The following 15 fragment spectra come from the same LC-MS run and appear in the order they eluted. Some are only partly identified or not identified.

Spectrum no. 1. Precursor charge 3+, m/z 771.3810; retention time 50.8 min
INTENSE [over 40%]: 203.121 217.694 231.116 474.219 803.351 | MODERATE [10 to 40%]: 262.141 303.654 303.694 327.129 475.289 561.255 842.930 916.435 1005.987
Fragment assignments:
262.141 → y2
474.219 → y4
561.255 → y5
803.351 → y8
916.435 → y9
842.930 → y16(2+)
1005.987 → y19(2+)
231.116 → b2
203.121 → a2
327.129 → PND internal
Likeliest peptide: VMAPNDPDRTVTVIGNASPDDK, probability 90%
Mods: none
Elemental formula: C96H158N28O36S
Error: +4.2 ppm
Cleavages seen: 8 of 21
Stretches of unproven order: V1-M2, P4-D6, P7-V13, G15-A17, P19-D20, D21-K22

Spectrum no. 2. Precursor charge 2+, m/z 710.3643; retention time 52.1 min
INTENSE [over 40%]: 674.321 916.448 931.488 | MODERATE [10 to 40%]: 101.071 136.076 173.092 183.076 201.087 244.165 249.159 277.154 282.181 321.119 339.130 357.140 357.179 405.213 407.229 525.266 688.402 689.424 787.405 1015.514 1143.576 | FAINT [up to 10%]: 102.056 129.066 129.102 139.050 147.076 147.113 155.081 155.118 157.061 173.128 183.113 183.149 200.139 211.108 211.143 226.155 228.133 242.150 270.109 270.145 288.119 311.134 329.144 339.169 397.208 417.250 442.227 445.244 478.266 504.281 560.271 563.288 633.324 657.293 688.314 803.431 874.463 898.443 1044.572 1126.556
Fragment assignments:
674.321 → y7
787.405 → y8
916.448 → y9
1015.514 → y10
1143.576 → y11
277.154 → b2
405.213 → b3
504.281 → b4
633.324 → b5
657.293 → y7-NH3
898.443 → y9-H2O
1126.556 → y11-NH3
563.288 → y11-H2O(2+)
249.159 → a2
183.149 → IP-CO internal
200.139 → QV-CO internal
211.143 → IP internal
228.133 → QV internal
242.150 → IQ internal
329.144 → PSGS internal
339.169 → QVE-H2O internal
357.179 → QVE internal
101.071 → imm. Q
102.056 → imm. E
136.076 → imm. Y
Likeliest peptide: YIQVEIPSGSGNR, probability 90%
Mods: none
Elemental formula: C61H98N18O21
Error: -0.9 ppm
Cleavages seen: 5 of 12
Stretches of unproven order: Y1-I2, P7-R13
Likely interfering peptide: EASSIGADPIAYPK [z=2] - y1 147.113, b2 201.087, y2 244.165, b3 288.119, y3 407.229, y4 478.266, y6 688.402, y7 803.431, y8 874.463, y9 931.488, y10 1044.572

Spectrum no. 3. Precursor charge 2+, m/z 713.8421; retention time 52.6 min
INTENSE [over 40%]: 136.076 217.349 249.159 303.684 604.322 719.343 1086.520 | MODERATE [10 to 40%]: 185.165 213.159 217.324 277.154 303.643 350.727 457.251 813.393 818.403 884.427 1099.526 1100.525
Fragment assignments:
457.251 → y4
604.322 → y5
719.343 → y6
818.403 → y7
277.154 → b2
249.159 → a2
136.076 → imm. Y
Likeliest peptide: YIANM[+15.9949]VDFPNAR, probability 90%
Mods: oxidation on M5
Elemental formula: C63H95N17O19S
Error: -1.0 ppm
Cleavages seen: 5 of 11
Stretches of unproven order: Y1-I2, A3-M5, P9-R12

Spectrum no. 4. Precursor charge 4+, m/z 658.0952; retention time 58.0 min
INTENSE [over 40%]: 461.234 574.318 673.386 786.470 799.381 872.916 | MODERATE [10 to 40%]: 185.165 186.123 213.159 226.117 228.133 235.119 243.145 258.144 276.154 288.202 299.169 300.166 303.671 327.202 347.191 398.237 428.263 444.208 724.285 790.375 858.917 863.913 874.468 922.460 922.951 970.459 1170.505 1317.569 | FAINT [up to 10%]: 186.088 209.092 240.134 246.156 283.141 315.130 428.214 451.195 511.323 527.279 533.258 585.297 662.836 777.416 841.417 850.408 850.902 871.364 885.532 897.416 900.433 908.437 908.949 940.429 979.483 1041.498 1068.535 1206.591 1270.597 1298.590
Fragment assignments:
276.154 → y2
347.191 → y3
461.234 → y4
574.318 → y5
673.386 → y6
786.470 → y7
885.532 → y8
186.123 → b2
300.166 → b3
428.263 → b4
874.468 → b8
662.836 → b12(2+)
799.381 → b15(2+)
533.258 → b15(3+)
872.916 → b16(2+)
258.144 → y2-H2O
444.208 → y4-NH3
283.141 → b3-NH3
790.375 → b15-H2O(2+)
863.913 → b16-H2O(2+)
185.165 → VI-CO internal
186.088 → NA internal
213.159 → VI internal
228.133 → IN internal
235.119 → PH internal
243.145 → KN internal
299.169 → INA internal
315.130 → NAE internal
327.202 → KPT internal
398.237 → VINA internal
428.214 → INAE internal
451.195 → PHTD internal
Likeliest peptide: GKNKPTFTPHTDTGDFVIVINAEK, probability 99%
Mods: none
Elemental formula: C118H185N31O37
Error: -1.2 ppm
Cleavages seen: 13 of 23
Stretches of unproven order: G1-K2, P5-T8, P9-D12, T13-D15, E23-K24

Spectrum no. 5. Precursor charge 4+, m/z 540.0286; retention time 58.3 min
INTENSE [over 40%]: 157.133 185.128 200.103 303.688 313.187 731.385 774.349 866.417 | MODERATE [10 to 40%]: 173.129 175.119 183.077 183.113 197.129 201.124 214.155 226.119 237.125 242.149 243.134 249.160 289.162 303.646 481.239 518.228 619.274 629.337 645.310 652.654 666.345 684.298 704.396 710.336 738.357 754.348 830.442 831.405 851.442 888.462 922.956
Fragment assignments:
481.239 → y4
754.348 → y7
645.310 → y11(2+)
774.349 → y13(2+)
866.417 → y15(2+)
922.956 → y16(2+)
185.128 → b2
313.187 → b3
851.442 → b8-NH3
157.133 → a2
Likeliest peptide: LAQLAIEELRHETGDNGYK, probability 90%
Mods: none
Elemental formula: C93H149N27O32
Error: -0.4 ppm
Cleavages seen: 7 of 18
Stretches of unproven order: L1-A2, A5-I6, L9-E12, T13-D15, N16-K19

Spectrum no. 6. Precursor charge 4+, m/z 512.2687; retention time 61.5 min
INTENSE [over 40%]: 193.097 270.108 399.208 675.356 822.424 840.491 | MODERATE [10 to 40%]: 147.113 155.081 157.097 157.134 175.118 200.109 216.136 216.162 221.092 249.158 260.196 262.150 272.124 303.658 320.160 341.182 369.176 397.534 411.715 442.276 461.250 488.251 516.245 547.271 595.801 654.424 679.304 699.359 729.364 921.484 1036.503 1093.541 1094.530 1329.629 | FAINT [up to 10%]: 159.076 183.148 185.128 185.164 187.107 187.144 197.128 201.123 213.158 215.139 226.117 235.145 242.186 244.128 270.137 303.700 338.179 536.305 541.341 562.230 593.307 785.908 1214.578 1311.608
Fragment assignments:
147.113 → y1
260.196 → y2
536.305 → y4
1329.629 → y11
729.364 → y12(2+)
785.908 → y13(2+)
157.097 → b2
242.186 → y2-H2O
341.182 → y5-H2O(2+)
1311.608 → y11-H2O
Likeliest peptide: GVGYVLKDNASDKYFELK, probability 90%
Mods: none
Elemental formula: C94H144N22O29
Error: -0.6 ppm
Cleavages seen: 7 of 17
Stretches of unproven order: G1-V2, G3-V5, D8-Y14, F15-E16

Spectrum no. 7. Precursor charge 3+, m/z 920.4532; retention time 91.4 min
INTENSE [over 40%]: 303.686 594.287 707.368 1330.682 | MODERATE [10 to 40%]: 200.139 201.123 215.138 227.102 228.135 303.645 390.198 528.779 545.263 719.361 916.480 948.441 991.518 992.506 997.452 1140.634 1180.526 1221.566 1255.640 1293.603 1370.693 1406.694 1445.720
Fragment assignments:
390.198 → y3
594.287 → y5
707.368 → y6
991.518 → y9
1330.682 → y12
1445.720 → y13
303.645 → b5(2+)
719.361 → b6
528.779 → b9(2+)
200.139 → LN-CO internal
201.123 → IS internal
227.102 → PE internal
228.135 → LN internal
Likeliest peptide: KNDTFISLHEEDPELNGILGFNEK, probability 90%
Mods: none
Elemental formula: C122H187N31O42
Error: -2.6 ppm
Cleavages seen: 9 of 23
Stretches of unproven order: K1-F5, S7-H9, P13-L15, N16-I18, G20-F21, N22-K24

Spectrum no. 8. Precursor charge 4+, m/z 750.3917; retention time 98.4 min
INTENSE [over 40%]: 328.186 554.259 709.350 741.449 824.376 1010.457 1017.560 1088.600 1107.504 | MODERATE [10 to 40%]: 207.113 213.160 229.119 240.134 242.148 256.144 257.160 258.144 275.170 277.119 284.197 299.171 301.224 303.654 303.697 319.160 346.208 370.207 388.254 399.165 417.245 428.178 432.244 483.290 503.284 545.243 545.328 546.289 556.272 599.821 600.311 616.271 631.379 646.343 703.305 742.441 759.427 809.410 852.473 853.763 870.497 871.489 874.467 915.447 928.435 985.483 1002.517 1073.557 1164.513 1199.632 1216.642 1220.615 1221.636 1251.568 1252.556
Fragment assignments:
275.170 → y2
388.254 → y3
503.284 → y4
631.379 → y5
759.427 → y6
874.467 → y7
1002.517 → y8
1073.557 → y9
1220.615 → y10
213.160 → b2
328.186 → b3
257.160 → y2-H2O
258.144 → y2-NH3
985.483 → y8-NH3
428.178 → PSDQ internal
556.272 → PSDQK internal
Likeliest peptide: VIDLPSDQKPYVYFIFAQDQKDLQK, probability 90%
Mods: none
Elemental formula: C140H212N32O41
Error: -3.7 ppm
Cleavages seen: 11 of 24
Stretches of unproven order: V1-I2, L4-I15, Q24-K25
Likely interfering peptide: LGIQAFEPVLIDGK [z=2] - b3 284.197, y3 319.160, y4 432.244, b5 483.290, y5 545.328, y7 741.449, y8 870.497, y9 1017.560, y10 1088.600

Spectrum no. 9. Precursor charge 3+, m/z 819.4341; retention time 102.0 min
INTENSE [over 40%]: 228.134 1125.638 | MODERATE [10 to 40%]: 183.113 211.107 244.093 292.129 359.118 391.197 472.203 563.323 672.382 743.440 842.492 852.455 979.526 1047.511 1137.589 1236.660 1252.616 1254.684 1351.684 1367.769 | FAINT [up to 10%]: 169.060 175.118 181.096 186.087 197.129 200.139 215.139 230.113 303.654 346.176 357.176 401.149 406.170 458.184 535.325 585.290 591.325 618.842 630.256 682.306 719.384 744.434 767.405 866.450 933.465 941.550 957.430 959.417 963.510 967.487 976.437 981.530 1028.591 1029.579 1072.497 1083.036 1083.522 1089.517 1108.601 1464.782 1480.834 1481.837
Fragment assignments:
535.325 → y4
672.382 → y5
842.492 → y7
941.550 → y8
1028.591 → y9
1125.638 → y10
563.323 → y10(2+)
1254.684 → y11
1367.769 → y12
1480.834 → y13
228.134 → b2
391.197 → b3
976.437 → b8
1089.517 → b9
1108.601 → y10-NH3
1236.660 → y11-H2O
618.842 → y11-H2O(2+)
211.107 → b2-NH3
959.417 → b8-NH3
1072.497 → b9-NH3
200.139 → a2
244.093 → DQ internal
292.129 → YQ internal
357.176 → DQL internal
359.118 → DDQ internal
406.170 → NYQ internal
458.184 → QVDD internal
472.203 → DDQL internal
591.325 → PSVVAH internal
1481.837 → y13+i
Likeliest peptide: LNYQVDDQLLEPSVVAHQFLK, probability 99%
Mods: none
Elemental formula: C112H174N28O34
Error: +2.3 ppm
Cleavages seen: 11 of 20
Stretches of unproven order: L1-N2, Q4-Q8, V15-A16, Q18-K21

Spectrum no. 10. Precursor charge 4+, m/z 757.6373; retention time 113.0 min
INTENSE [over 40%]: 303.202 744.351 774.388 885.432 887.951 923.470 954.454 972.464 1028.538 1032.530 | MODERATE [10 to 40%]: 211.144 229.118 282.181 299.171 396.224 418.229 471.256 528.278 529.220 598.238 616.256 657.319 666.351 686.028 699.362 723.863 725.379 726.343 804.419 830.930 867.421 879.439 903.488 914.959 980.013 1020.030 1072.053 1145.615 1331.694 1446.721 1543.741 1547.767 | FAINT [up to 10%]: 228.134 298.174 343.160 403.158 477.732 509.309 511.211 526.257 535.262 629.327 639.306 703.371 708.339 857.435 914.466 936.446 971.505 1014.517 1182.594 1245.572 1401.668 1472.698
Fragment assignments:
303.202 → y3
418.229 → y4
703.371 → y6
804.419 → y7
903.488 → y8
1032.530 → y9
1145.615 → y10
1331.694 → y11
666.351 → y11(2+)
1446.721 → y12
723.863 → y12(2+)
1547.767 → y13
774.388 → y13(2+)
830.930 → y14(2+)
887.951 → y15(2+)
923.470 → y16(2+)
980.013 → y17(2+)
1028.538 → y18(2+)
686.028 → y18(3+)
1072.053 → y19(2+)
971.505 → y27(3+)
229.118 → b2
699.362 → b7
885.432 → b9
972.464 → b10
535.262 → b11(2+)
1182.594 → b12
1014.517 → y9-H2O
879.439 → y15-NH3(2+)
914.466 → y16-H2O(2+)
914.959 → y16-NH3(2+)
1020.030 → y18-NH3(2+)
867.421 → b9-H2O
954.454 → b10-H2O
477.732 → b10-H2O(2+)
526.257 → b11-H2O(2+)
857.435 → a9
211.144 → PL internal
228.134 → NL internal
282.181 → PLA internal
298.174 → SPL internal
299.171 → LAN internal
343.160 → PSGT internal
396.224 → PLAN internal
403.158 → TDW internal
509.309 → PLANL internal
528.278 → WLEV internal
Likeliest peptide: DIKPSGTGESPLANLTDWLEVTREDGVK, probability 99%
Mods: none
Elemental formula: C131H211N35O47
Error: +0.1 ppm
Cleavages seen: 19 of 27
Stretches of unproven order: K3-T7, G8-E9, R23-E24, G26-K28

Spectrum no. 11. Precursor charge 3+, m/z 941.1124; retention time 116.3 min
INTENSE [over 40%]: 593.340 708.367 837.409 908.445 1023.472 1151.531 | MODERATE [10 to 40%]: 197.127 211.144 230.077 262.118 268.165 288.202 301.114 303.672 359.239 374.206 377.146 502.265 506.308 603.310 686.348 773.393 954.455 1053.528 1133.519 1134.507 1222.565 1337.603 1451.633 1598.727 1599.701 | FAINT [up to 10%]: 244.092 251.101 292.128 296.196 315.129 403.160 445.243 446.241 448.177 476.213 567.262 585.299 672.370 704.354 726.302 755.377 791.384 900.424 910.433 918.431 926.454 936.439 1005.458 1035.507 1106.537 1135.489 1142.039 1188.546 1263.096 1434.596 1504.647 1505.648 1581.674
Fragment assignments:
288.202 → y2
359.239 → y3
506.308 → y4
593.340 → y5
708.367 → y6
837.409 → y7
908.445 → y8
1023.472 → y9
1151.531 → y10
1222.565 → y11
1337.603 → y12
1451.633 → y13
268.165 → b3
672.370 → b6
1005.458 → y9-H2O
1133.519 → y10-H2O
1134.507 → y10-NH3
567.262 → y10-H2O(2+)
1581.674 → y14-NH3
197.127 → VP internal
211.144 → PI internal
230.077 → ND internal
244.092 → QD internal
251.101 → SY internal
262.118 → FN internal
292.128 → YQ internal
301.114 → NDA internal
315.129 → DAQ internal
374.206 → PIY internal
377.146 → FND internal
476.213 → VFND internal
502.265 → PIYQ internal
603.310 → PIYQT internal
Likeliest peptide: AVPIYQTTSYVFNDAQDAEDSFALR, probability 99%
Mods: none
Elemental formula: C126H185N31O43
Error: -3.1 ppm
Cleavages seen: 14 of 24
Stretches of unproven order: A1-P3, I4-Q6, T7-F12, L24-R25

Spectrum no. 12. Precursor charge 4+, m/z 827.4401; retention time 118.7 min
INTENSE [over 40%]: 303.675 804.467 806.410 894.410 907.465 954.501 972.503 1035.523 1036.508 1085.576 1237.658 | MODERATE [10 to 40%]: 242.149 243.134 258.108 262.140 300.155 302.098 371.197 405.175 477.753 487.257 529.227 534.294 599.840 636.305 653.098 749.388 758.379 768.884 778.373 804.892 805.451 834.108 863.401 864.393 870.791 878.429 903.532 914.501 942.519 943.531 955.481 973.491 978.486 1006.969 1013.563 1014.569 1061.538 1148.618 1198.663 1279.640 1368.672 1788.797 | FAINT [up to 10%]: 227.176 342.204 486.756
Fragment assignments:
371.197 → y3
1237.658 → y11
1368.672 → y12
758.379 → b8
972.503 → b10
486.756 → b10(2+)
1085.576 → b11
1198.663 → b12
599.840 → b12(2+)
1035.523 → b21(2+)
954.501 → b10-H2O
955.481 → b10-NH3
477.753 → b10-H2O(2+)
534.294 → b11-H2O(2+)
242.149 → VAA internal
258.108 → AAD internal
302.098 → ADD internal
487.257 → b10(2+)+i
Likeliest peptide: ARGASVTDITILIVAADDGVMPQTIEAINHSK, probability 60%

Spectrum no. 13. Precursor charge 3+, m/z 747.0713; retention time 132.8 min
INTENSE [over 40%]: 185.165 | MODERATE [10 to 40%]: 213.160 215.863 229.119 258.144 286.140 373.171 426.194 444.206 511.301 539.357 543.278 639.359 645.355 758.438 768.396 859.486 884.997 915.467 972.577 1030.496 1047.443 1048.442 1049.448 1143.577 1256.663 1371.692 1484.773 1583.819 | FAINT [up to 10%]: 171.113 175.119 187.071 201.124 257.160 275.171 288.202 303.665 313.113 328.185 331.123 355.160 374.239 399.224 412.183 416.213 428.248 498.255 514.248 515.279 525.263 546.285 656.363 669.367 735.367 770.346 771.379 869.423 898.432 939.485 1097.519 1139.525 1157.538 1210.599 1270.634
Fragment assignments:
275.171 → y2
374.239 → y3
511.301 → y4
639.359 → y5
768.396 → y6
915.467 → y7
1030.496 → y8
1143.577 → y9
1256.663 → y10
1371.692 → y11
1484.773 → y12
213.160 → b2
656.363 → b7
257.160 → y2-H2O
258.144 → y2-NH3
898.432 → y7-NH3
185.165 → a2
171.113 → GI internal
187.071 → DA internal
201.124 → ID-CO internal
229.119 → ID internal
286.140 → GID internal
328.185 → VLD internal
373.171 → SGID internal
399.224 → IDAV internal
Likeliest peptide: IVSGIDAVLDILDFEQHVQK, probability 99%
Mods: none
Elemental formula: C101H163N25O32
Error: +1.1 ppm
Cleavages seen: 13 of 19
Stretches of unproven order: I1-V2, S3-A7, Q19-K20
Likely interfering peptide: KTDVYQYSATLLTLVEELR [z=3] - y1 175.119, y2 288.202, y4 546.285, y5 645.355, b6 735.367, y6 758.438, y7 859.486, y8 972.577, b11 1270.634

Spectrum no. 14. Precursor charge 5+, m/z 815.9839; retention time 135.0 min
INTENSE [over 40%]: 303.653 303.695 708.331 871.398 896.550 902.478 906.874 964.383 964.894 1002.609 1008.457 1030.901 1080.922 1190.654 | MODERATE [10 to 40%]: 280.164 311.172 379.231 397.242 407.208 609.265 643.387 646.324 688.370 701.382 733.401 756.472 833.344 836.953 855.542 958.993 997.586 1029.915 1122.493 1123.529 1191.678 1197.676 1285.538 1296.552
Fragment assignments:
407.208 → y3
609.265 → y5
708.331 → y6
871.398 → y7
1008.457 → y8
1122.493 → y9
833.344 → y13(2+)
906.874 → y14(2+)
964.383 → y15(2+)
1029.915 → y16(2+)
733.401 → b8
836.953 → b17(2+)
902.478 → b18(2+)
1123.529 → b30(3+)
Likeliest peptide: SAIPHGVAGDKVIQLGEMLTMDFGC[+57.0215]YYNHYVSDMTR, probability 90%
Mods: carbamidomethylation on C25
Elemental formula: C178H271N47O55S4
Error: +2.3 ppm
Cleavages seen: 13 of 35
Stretches of unproven order: S1-A8, G9-E17, L19-T20, G24-Y27, S32-D33, M34-R36

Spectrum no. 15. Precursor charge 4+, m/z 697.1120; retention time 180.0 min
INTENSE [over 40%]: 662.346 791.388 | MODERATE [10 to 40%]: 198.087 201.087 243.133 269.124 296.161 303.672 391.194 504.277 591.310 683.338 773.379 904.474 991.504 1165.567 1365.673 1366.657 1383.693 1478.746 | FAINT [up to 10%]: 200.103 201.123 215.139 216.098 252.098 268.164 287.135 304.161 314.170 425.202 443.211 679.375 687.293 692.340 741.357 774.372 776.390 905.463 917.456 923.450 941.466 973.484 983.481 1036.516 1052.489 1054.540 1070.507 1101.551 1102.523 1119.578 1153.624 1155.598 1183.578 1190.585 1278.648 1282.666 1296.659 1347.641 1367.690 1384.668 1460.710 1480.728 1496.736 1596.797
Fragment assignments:
304.161 → y2
391.194 → y3
504.277 → y4
591.310 → y5
296.161 → y5(2+)
662.346 → y6
791.388 → y7
904.474 → y8
991.504 → y9
1119.578 → y10
1190.585 → y11
201.087 → b2
314.170 → b3
443.211 → b4
917.456 → b8
1054.540 → b9
1183.578 → b10
1296.659 → b11
1383.693 → b12
692.340 → b12(2+)
1496.736 → b13
941.466 → b17(2+)
287.135 → y2-NH3
773.379 → y7-H2O
774.372 → y7-NH3
973.484 → y9-H2O
1101.551 → y10-H2O
1102.523 → y10-NH3
425.202 → b4-H2O
687.293 → b6-H2O
1036.516 → b9-H2O
1165.567 → b10-H2O
1278.648 → b11-H2O
1365.673 → b12-H2O
683.338 → b12-H2O(2+)
1478.746 → b13-H2O
198.087 → QS-H2O internal
200.103 → AQ internal
201.123 → LS internal
215.139 → LE-CO internal
216.098 → QS internal
243.133 → LE internal
Likeliest peptide: EALEFDLVHELSIVAQSIEASLSER, probability 99%
Mods: none
Elemental formula: C122H197N31O43
Error: +0.3 ppm
Cleavages seen: 19 of 24
Stretches of unproven order: E1-A2, F5-V8, E24-R25

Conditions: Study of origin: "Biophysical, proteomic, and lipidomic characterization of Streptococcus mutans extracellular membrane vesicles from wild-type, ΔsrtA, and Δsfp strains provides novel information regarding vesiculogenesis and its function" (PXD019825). Taxon: Streptococcus mutans serotype C. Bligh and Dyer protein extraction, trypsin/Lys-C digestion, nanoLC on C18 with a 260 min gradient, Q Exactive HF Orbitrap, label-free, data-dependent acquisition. Sample details: material: cytoplasmic membrane; medium: Terleckyj defined medium; genotype: wild type. Protein digestion was performed with trypsin. The data come from Q Exactive HF.